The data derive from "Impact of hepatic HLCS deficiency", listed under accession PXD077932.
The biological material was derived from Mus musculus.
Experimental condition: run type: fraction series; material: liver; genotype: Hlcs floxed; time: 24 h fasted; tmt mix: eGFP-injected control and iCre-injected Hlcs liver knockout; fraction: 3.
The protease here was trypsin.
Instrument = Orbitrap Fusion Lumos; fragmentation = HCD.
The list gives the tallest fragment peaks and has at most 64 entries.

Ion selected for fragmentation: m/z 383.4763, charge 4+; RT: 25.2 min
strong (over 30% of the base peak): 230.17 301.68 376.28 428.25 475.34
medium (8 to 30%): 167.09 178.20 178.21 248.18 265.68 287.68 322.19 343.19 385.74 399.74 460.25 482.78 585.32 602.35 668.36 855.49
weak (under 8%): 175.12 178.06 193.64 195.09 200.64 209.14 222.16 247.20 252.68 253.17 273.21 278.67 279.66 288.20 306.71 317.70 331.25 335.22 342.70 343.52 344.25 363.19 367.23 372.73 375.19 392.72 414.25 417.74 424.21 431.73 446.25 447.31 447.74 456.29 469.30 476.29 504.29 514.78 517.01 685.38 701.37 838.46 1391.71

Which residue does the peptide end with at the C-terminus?
That is lysine (K).

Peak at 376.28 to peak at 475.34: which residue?
The two peaks differ by 99.06; this matches valine (V), residue mass 99.07.

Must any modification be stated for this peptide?
Yes, it has a TMT 6/10/11-plex tag on the N-terminus, oxidation on M4 and a TMT 6/10/11-plex tag on K9.

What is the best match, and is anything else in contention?
[TMT6plex]-RTDM[Oxidation]LGHVK[TMT6plex]
How sure: 99%

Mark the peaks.
376.28 -> y1, 301.68 -> b3^2, 475.34 -> y2, 230.17 -> intact tag, 585.32 -> b3-17, 167.09 -> int. GH-28, 855.49 -> b6-64, 460.25 -> b6^2, 602.35 -> b3, 375.19 -> b4^2, 195.09 -> int. GH, 306.71 -> y3^2, 685.38 -> b4-64, 193.64 -> b1^2, 335.22 -> y4^2, 431.73 -> b5^2

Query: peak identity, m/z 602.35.
Identity of m/z 602.35: b3 - the first 3 residues (RTD), charge 1+.

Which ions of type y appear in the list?
y1, y2, y3 and y4.